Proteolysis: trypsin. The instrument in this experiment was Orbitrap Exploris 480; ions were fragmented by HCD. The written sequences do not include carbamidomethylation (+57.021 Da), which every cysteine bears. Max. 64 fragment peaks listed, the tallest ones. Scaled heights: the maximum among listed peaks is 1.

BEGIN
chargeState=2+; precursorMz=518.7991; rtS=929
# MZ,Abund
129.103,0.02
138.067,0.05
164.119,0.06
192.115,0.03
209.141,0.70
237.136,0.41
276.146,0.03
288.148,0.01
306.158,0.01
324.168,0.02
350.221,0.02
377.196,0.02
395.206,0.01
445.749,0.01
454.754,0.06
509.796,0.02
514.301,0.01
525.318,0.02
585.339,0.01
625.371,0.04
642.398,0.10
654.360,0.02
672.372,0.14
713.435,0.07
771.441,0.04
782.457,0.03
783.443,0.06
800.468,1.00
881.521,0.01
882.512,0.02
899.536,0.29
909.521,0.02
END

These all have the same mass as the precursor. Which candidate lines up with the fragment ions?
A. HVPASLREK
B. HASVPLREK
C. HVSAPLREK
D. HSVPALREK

Answer: C

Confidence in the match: 99%
Fragment matches: 642.398 = y5; 713.435 = y6; 800.468 = y7; 899.536 = y8; 237.136 = b2; 324.168 = b3; 395.206 = b4; 445.749 = b8^2; 129.103 = y1-H2O; 625.371 = y5-NH3; 782.457 = y7-H2O; 783.443 = y7-NH3; 881.521 = y8-H2O; 882.512 = y8-NH3; 306.158 = b3-H2O; 377.196 = b4-H2O; 209.141 = a2; 509.796 = p-H2O^2